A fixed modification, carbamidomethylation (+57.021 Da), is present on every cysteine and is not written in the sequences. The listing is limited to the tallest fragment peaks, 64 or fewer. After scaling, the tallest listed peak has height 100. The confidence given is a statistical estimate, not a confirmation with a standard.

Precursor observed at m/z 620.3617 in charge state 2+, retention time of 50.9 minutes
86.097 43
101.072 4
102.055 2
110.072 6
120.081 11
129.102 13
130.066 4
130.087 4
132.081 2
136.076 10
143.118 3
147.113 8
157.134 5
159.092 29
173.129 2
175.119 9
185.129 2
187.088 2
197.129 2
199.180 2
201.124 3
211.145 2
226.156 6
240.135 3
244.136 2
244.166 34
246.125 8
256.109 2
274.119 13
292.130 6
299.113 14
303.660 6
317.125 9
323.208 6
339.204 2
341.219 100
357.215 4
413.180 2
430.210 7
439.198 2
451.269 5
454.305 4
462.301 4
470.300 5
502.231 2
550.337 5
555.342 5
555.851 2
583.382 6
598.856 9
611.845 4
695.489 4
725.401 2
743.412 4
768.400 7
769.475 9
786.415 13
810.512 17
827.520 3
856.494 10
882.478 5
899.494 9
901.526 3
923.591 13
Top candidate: (carb)-SWLDKLLPPK
Confidence: 90%
Modified residues: carbamylation on the N-terminus
Error: +5.3 ppm
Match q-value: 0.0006
Measured neutral mass: 1238.709 Da
Order not shown by the fragments: K5-L6
Peak labels: 147.113 [y_1], 244.166 [y_2], 341.219 [y_3], 454.305 [y_4], 695.489 [y_6], 810.512 [y_7], 923.591 [y_8], 462.301 [y_8++], 555.342 [y_9++], 317.125 [b_2], 430.210 [b_3], 786.415 [b_6], 899.494 [b_7], 129.102 [y_1-H2O], 130.087 [y_1-NH3], 226.156 [y_2-H2O], 323.208 [y_3-H2O], 299.113 [b_2-H2O], 768.400 [b_6-H2O], 882.478 [b_7-NH3], 611.845 [precursor-NH3++], 211.145 [int LP], 357.215 [int LDK], 470.300 [int LDKL], 86.097 [immonium L/I], 159.092 [immonium W]

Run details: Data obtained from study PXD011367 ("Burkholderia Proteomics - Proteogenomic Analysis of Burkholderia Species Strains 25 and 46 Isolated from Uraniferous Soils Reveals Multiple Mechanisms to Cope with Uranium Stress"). Organism(s): Burkholderia sp. H5.7(2011). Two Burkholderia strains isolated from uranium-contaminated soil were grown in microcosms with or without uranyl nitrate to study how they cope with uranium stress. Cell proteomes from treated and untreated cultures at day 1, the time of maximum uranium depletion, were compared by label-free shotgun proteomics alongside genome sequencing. Sample details: strain: SRS-46; genome: SAMN08567954; material: cells; treatment: untreated (no uranium); dose: 0 µM uranium; time: 1 day; medium: 4 M medium with 0.04% yeast extract. The proteins had been digested by trypsin. Acquisition instrument: Q Exactive.